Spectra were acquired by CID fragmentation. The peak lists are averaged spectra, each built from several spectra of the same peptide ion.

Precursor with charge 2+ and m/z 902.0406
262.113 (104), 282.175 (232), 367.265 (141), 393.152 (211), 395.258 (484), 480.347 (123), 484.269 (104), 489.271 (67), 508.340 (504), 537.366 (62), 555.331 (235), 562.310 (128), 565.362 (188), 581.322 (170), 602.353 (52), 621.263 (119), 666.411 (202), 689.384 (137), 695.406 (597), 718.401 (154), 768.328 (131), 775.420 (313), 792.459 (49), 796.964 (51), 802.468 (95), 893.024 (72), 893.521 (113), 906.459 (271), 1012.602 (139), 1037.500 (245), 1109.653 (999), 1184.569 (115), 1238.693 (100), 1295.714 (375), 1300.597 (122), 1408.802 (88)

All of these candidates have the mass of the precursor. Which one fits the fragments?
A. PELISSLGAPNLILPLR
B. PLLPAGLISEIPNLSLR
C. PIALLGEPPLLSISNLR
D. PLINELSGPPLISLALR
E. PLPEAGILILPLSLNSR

PIALLGEPPLLSISNLR, option C. In terms of matched b and y ions, the counts are 0 for A, 2 for B, 15 for C, 1 for D and 4 for E.

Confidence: confident, 99%
Fragment annotation: 282.18 b3, 367.27 a4, 395.26 b4, 480.35 a5, 489.27 y4, 508.34 b5, 537.37 a6, 555.33 y10^2, 565.36 b6, 602.35 y5, 689.38 y6, 796.96 y15^2, 802.47 y7, 893.02 precursor-H2O^2, 893.52 precursor-NH3^2, 1012.60 y9, 1109.65 y10, 1238.69 y11, 1295.71 y12, 1408.80 y13